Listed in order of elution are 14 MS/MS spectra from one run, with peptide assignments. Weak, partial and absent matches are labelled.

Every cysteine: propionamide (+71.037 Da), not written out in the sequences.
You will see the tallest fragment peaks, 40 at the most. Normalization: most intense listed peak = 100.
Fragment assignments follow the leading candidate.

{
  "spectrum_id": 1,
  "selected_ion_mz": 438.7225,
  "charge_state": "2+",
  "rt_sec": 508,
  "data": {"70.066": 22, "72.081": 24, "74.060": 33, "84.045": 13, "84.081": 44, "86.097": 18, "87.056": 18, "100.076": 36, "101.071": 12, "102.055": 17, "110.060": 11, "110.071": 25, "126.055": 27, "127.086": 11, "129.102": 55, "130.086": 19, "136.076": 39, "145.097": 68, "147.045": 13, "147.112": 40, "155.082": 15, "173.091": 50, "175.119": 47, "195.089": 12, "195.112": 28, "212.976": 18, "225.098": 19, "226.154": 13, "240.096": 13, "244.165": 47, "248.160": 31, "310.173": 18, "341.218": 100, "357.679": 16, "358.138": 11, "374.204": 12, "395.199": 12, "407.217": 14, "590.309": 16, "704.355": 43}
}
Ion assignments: 147.11 y1 +K; 248.16 y2 +T; 590.31 y5 +DQV; 704.36 y6 +N; 173.09 b2 +AT; 129.10 y1-H2O; 130.09 y1-NH3; 155.08 b2-H2O; 145.10 a2; 72.08 imm. V; 74.06 imm. T; 84.05 imm. Q-NH3; 84.08 imm. K-NH3; 87.06 imm. N; 101.07 imm. Q
Call: ATNDQVTK - 98%
Modifications: none
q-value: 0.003

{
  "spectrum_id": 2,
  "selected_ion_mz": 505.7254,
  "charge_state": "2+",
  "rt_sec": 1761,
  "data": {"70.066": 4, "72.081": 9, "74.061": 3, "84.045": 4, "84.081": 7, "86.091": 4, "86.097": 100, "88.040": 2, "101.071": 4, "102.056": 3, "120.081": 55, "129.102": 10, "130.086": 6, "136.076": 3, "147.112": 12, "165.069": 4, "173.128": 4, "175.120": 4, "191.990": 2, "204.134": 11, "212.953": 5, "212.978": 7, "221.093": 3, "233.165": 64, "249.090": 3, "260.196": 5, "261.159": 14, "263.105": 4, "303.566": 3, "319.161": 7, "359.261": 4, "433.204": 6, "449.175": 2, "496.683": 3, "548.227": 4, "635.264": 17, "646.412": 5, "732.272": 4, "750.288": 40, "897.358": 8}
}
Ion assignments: 147.11 y1 +K; 204.13 y2 +G; 319.16 y3 +D; 433.20 y4 +N; 548.23 y5 +N(+0.98); 635.26 y6 +S; 750.29 y7 +D; 897.36 y8 +F; 261.16 b2 +LF; 129.10 y1-H2O; 130.09 y1-NH3; 732.27 y7-H2O; 233.17 a2; 263.11 internal FD; 84.08 imm. K-NH3; 86.10 imm. L/I; 88.04 imm. D; 120.08 imm. F
Call: LFDSN(+0.98)NDGK - 95%
Modifications: deamidation on N5
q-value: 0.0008

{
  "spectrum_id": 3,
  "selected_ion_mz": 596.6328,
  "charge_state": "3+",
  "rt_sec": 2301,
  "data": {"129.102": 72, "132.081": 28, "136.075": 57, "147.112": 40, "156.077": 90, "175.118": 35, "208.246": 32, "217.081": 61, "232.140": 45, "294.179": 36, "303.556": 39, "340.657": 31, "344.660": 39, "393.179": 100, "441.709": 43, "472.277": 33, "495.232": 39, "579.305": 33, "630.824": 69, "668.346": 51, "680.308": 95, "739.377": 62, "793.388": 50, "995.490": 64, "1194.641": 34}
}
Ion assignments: 156.08 y1 +H; 495.23 y4 +HTT; 680.31 y6 +GQ; 340.66 y6++; 793.39 y7 +L; 344.66 b6++; 393.18 b7++ +P; 441.71 b8++ +P; 995.49 b9 +L; 217.08 internal SE
Call: M(+15.99)SEARPPPLLGQHTTH - 75%; alternatively MSEARP(+15.99)PPLLGQHTTH - 5%; alternatively MSEARPP(+15.99)PLLGQHTTH - 5%

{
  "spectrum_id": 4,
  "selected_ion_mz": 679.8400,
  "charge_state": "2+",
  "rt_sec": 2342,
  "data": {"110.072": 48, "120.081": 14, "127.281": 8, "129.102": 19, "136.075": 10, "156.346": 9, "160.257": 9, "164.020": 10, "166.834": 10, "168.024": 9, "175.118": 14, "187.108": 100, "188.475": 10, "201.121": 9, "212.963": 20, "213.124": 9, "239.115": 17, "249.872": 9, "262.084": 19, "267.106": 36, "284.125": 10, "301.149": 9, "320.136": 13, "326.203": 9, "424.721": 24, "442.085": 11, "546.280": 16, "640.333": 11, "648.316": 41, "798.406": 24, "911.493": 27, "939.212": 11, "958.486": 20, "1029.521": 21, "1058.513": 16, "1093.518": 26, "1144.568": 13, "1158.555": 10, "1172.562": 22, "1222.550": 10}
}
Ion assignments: 187.11 y2 +PA; 301.15 y3 +N; 640.33 b6; 798.41 b8 +SA; 911.49 b9 +I; 1058.51 b10 +M(+15.99); 1172.56 b11 +N; 284.13 y3-NH3; 1144.57 a11
Call: RPISADSAIM(+15.99)NPA - 85%
Modifications: oxidation on M10
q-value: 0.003

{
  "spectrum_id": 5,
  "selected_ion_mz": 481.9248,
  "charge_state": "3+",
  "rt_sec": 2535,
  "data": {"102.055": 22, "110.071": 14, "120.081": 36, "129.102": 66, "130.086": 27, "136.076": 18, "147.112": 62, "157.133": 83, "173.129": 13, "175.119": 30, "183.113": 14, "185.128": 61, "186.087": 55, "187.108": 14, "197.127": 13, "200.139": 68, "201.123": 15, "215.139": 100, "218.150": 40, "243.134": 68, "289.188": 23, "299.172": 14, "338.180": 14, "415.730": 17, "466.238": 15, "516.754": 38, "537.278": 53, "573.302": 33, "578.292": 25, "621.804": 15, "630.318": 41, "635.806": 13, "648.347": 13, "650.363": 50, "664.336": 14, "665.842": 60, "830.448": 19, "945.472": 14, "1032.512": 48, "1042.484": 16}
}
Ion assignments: 147.11 y1 +K; 218.15 y2 +A; 289.19 y3 +A; 830.45 y7; 415.73 y7++; 945.47 y8 +D; 1032.51 y9 +S; 516.75 y9++; 573.30 y10++ +I; 630.32 y11++ +N; 665.84 y12++ +A; 185.13 b2 +IA; 299.17 b3 +N; 1042.48 b9; 578.29 b10++ +L; 129.10 y1-H2O; 130.09 y1-NH3; 200.14 y2-H2O; 201.12 y2-NH3; 621.80 y11-NH3++; 157.13 a2; 186.09 internal AN; 110.07 imm. H; 136.08 imm. Y
Call: IANISDHQYLAAK - 99%
Modifications: none
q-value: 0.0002

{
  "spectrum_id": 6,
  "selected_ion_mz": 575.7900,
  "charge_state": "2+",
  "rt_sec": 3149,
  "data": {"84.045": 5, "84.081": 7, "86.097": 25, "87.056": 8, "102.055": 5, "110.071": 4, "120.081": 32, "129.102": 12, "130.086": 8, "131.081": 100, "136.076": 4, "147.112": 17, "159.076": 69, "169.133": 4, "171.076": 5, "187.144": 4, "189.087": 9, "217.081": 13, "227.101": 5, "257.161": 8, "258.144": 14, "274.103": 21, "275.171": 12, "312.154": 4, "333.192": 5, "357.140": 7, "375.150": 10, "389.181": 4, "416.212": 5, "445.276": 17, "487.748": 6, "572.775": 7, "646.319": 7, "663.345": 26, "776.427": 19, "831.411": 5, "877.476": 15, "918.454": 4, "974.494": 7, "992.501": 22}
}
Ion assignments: 147.11 y1 +K; 275.17 y2 +Q; 445.28 y4 +GI; 663.35 y5 +W(+31.99); 776.43 y6 +L; 877.48 y7 +T; 992.50 y8 +D; 159.08 b2 +SA; 274.10 b3 +D; 375.15 b4 +T; 129.10 y1-H2O; 130.09 y1-NH3; 257.16 y2-H2O; 258.14 y2-NH3; 646.32 y5-NH3; 974.49 y8-H2O; 487.75 y8-H2O++; 357.14 b4-H2O; 131.08 a2; 189.09 internal DT-CO; 217.08 internal DT; 389.18 internal LW(+31.99)G; 84.05 imm. Q-NH3; 84.08 imm. K-NH3; 86.10 imm. L/I
Call: SADTLW(+31.99)GIQK - 90%
Modifications: dioxidation on W6
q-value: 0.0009

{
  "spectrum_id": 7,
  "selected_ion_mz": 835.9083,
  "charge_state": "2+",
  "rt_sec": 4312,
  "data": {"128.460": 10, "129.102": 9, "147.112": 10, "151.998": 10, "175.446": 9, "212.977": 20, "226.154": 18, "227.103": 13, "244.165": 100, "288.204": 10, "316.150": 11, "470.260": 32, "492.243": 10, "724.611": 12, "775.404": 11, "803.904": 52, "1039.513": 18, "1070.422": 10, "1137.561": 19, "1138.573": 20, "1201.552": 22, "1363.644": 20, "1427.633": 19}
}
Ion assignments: 147.11 y1 +K; 244.17 y2 +P; 470.26 y4 +PE; 1039.51 y9; 1138.57 y10 +V; 1201.55 b11; 1427.63 b13 +PE; 129.10 y1-H2O; 226.15 y2-H2O; 1363.64 b13-CH4SO; 803.90 parent-CH4SO++; 227.10 internal PE
Call: GM(+15.99)NTLVGYDLVPEPK + a sodium ion in place of a proton (+21.982 Da) (site open) - 40%

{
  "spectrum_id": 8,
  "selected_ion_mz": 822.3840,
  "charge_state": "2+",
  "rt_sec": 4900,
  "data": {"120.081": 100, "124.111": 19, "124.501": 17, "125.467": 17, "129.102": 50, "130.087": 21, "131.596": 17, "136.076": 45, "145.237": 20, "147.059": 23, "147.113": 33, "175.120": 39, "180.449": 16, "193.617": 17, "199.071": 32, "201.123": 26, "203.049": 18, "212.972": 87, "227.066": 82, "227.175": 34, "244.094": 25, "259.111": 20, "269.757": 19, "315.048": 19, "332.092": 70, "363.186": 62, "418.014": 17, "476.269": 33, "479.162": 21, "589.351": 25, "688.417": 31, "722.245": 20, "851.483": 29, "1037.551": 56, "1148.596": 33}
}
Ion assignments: 147.11 y1 +K; 363.19 y3 +SE; 476.27 y4 +L; 589.35 y5 +L; 688.42 y6 +V; 851.48 y7 +Y; 1037.55 y9 +DA; 203.05 b1 +(+27.99)-C; 332.09 b2 +E; 479.16 b3 +F; 722.25 b5 +QD; 129.10 y1-H2O; 130.09 y1-NH3; 1148.60 y10-NH3; 201.12 internal LS; 227.18 internal LL; 244.09 internal QD; 120.08 imm. F; 136.08 imm. Y
Call: (+27.99)-CEFQDAYVLLSEK - 90%
Modifications: formylation on the N-terminus
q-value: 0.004

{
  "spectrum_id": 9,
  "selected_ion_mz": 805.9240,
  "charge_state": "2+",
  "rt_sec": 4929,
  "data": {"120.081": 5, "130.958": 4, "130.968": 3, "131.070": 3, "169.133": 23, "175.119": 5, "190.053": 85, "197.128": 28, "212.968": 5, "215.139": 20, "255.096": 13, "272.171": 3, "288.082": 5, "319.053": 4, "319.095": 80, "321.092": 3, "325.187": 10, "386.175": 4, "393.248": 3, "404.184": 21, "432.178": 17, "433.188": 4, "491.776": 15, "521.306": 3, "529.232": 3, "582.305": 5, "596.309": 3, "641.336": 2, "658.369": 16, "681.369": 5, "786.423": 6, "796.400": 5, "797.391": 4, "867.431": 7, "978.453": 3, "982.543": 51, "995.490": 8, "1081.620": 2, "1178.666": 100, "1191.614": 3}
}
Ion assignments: nothing assigned
Call: not identified

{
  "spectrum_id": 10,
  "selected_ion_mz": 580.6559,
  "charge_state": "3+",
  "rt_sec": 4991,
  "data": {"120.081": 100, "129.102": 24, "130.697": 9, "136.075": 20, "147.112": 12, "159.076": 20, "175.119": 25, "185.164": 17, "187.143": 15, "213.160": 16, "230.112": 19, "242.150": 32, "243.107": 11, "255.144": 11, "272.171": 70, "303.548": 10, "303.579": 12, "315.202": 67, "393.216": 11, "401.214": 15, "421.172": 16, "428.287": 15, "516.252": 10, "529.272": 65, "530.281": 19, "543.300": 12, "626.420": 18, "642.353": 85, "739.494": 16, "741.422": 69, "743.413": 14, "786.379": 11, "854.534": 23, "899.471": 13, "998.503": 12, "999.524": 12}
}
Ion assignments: 175.12 y1 +R; 272.17 y2 +P; 401.21 y3 +E; 529.27 y4 +Q; 642.35 y5 +L; 741.42 y6 +V; 242.15 b2 +LQ; 543.30 b5 +IGM; 899.47 b9; 255.14 y2-NH3; 185.16 internal VL-CO; 213.16 internal VL
Call: LQIGMIEGGVVLQEPR with an M+1 precursor - 99%
Modifications: none
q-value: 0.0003

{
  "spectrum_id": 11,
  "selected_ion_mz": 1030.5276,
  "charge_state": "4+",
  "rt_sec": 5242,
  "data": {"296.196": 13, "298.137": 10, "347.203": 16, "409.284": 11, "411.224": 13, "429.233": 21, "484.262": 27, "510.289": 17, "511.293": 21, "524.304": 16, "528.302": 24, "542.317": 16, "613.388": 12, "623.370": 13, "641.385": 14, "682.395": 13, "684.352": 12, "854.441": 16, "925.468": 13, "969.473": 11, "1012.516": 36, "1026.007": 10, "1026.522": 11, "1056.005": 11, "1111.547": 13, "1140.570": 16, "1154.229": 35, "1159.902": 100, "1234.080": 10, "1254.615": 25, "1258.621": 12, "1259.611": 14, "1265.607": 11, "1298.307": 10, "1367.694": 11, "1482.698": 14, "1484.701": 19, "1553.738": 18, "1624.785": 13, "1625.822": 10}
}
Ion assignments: 347.20 y3 +ATR; 484.26 y4 +H; 682.40 y6 +VV; 854.44 y8 +GD; 925.47 y9 +A; 1012.52 y10 +S; 1140.57 y11 +Q; 1254.62 y12 +N; 1367.69 y13 +L; 684.35 y13++; 1553.74 y15 +AD; 1624.79 y16 +A; 969.47 y19++ +NQA; 1026.01 y20++ +L; 1159.90 y33+++; 528.30 b5; 641.39 b6 +L; 510.29 b5-H2O; 623.37 b6-H2O; 613.39 a6; 511.29 b5-H2O 13C
Call: LLVDSLPPSTKPFQEAQSELNQAAADLNQSAGDVVHATR with an M+1 precursor - 70%; alternatively LLVDSLPPSTKPFQEAQ(+0.98)SELNQAAADLNQSAGDVVHATR - 15%

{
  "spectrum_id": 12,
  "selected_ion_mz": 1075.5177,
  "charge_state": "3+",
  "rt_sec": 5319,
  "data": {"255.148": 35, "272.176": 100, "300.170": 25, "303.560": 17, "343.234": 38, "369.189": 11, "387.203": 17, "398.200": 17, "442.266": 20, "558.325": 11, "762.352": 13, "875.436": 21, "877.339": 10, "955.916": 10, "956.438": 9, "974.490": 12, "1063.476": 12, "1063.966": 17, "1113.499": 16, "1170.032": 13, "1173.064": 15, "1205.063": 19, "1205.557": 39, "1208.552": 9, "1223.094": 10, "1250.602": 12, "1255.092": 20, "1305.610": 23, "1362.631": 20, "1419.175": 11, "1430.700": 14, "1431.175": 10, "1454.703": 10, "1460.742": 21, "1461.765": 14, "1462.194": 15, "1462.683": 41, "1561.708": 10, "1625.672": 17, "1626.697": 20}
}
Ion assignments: 762.35 y6; 875.44 y7 +I; 974.49 y8 +V; 1250.60 y10 +FE; 1460.74 y12 +PL; 877.34 b8-H2O
Call: M(+15.99)YPADDSVPLSAGTVDQPLFEVIQEAMQR with an M+1 precursor - 50%; alternatively MYP(+15.99)ADDSVPLSAGTVDQPLFEVIQEAMQR with an M+1 precursor - 5%

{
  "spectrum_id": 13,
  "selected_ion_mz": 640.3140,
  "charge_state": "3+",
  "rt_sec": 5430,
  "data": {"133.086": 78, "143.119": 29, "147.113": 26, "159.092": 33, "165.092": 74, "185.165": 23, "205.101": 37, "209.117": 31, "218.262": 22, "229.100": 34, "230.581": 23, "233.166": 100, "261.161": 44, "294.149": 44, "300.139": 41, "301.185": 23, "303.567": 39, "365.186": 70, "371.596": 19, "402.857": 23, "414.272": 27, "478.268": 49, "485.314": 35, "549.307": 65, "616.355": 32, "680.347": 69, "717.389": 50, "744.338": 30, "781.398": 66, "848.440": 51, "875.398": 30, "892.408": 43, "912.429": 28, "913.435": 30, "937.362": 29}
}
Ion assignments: 147.11 y1 +K; 294.15 y2 +M(+15.99); 365.19 y3 +A; 478.27 y4 +L; 549.31 y5 +A; 680.35 y6 +M; 781.40 y7 +T; 912.43 y8 +M; 261.16 b2 +LF; 892.41 b8; 301.19 y3-CH4SO; 414.27 y4-CH4SO; 848.44 y8-CH4SO; 744.34 b7-NH3; 233.17 a2; 229.10 internal PM; 300.14 internal PMA; 913.44 y8 13C
Call: LFNPMASMLMTMALAM(+15.99)K with an M+2 precursor - 99%
Modifications: oxidation on M16
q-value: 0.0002

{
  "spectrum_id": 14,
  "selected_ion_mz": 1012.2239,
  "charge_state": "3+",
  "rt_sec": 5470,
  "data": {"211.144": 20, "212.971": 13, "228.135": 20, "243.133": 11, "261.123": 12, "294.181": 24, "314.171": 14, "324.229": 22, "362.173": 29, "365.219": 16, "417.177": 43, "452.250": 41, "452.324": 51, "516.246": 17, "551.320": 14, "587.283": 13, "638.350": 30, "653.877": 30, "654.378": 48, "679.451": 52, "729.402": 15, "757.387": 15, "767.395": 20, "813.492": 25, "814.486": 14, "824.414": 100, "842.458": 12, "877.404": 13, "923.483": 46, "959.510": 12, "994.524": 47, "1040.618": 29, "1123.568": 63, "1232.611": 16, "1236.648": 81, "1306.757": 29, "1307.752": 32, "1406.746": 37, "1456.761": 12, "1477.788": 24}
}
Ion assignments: 294.18 y2 +FK; 365.22 y3 +A; 842.46 y14++; 813.49 b8; 211.14 b2-NH3; 324.23 b3-NH3
Call: KVILNTSGLFYNIELLNFGQIYQAFK with an M+1 precursor - 30%; alternatively GGRSSVSGIVATVFGATGFLGRYVVNHLGR - 5%

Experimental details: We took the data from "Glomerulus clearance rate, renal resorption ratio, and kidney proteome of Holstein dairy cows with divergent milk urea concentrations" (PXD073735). Sample: Bos taurus. Conditions of this sample: strain: German Holstein; material: kidney cortex and medulla; medium: total mixed ration, 15% crude protein. Proteins were subjected to digestion with trypsin. The data come from Q Exactive HF.